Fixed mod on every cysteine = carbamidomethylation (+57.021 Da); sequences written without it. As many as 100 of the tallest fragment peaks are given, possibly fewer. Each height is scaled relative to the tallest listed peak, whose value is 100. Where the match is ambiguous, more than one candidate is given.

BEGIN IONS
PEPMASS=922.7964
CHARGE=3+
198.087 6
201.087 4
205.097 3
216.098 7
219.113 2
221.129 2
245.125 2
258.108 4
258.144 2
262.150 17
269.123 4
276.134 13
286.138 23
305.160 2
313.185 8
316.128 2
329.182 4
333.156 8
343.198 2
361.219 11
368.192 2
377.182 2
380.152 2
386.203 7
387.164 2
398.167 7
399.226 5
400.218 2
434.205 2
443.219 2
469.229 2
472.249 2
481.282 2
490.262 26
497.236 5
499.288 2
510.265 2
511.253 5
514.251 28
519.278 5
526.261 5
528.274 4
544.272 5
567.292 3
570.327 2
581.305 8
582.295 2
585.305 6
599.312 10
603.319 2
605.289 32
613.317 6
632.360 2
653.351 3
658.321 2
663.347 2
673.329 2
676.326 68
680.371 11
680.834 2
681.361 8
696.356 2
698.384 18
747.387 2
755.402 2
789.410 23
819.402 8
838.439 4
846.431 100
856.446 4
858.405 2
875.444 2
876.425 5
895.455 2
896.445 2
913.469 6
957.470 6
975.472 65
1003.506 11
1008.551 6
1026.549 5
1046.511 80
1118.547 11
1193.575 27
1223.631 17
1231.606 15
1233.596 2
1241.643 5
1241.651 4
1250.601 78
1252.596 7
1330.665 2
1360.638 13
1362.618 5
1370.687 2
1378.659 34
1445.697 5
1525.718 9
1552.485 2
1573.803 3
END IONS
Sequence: LAQGGTAVGTGINTFQGFAEGIADEVSR
Assignment confidence: very high
PTMs: none
Chemical formula: C119H188N34O42
Calculated monoisotopic mass: 2765.3620 Da
Error: +1.9 ppm
Species: Verticillium dahliae
Cleavage: one end was not made by the enzyme
Stretches of unproven order: L1-Q3, G4-T6, N13-T14, S27-R28
Fragment ions: 198.087 is int(NT-H2O), 201.087 is int(AE), 205.097 is int(GF), 216.098 is int(NT), 219.113 is int(FA), 245.125 is y2-NH3+, 258.108 is int(AEG), 258.144 is int(VGT), 262.150 is y2+, 276.134 is int(FQ), 313.185 is b3+, 329.182 is int(INT), 333.156 is int(FQG), 361.219 is y3+, 377.182 is int(TFQ), 386.203 is y7-H2O++, 434.205 is int(TFQG), 472.249 is y4-H2O+, 490.262 is y4+, 510.265 is b6-H2O+, 511.253 is b6-NH3+, 528.274 is b6+, 581.305 is b7-H2O+, 599.312 is b7+, 605.289 is y5+, 658.321 is y6-H2O+, 676.326 is y6+, 680.371 is b8-H2O+, 680.834 is y13-H2O++, 681.361 is b8-NH3+, 698.384 is b8+, 755.402 is b9+, 789.410 is y7+, 838.439 is b10-H2O+, 846.431 is y8+, 856.446 is b10+, 895.455 is b11-H2O+, 896.445 is b11-NH3+, 913.469 is b11+, 957.470 is y9-H2O+, 975.472 is y9+, 1008.551 is b12-H2O+, 1026.549 is b12+, 1046.511 is y10+, 1193.575 is y11+, 1223.631 is b14-H2O+, 1241.651 is b14+, 1250.601 is y12+, 1360.638 is y13-H2O+, 1378.659 is y13+, 1525.718 is y14+, 1573.803 is b17+

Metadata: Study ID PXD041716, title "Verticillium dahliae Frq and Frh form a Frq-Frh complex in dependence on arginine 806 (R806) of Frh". Sample: Verticillium dahliae JR2. Recorded for this sample: strain: JR2; material: mycelium; medium: simulated xylem medium; time: 2 days; extract: GFP pull-down eluate. The digest was prepared with trypsin. Acquisition was done on Q Exactive HF. Charge deconvolution was applied to those fragments whose charge was readable.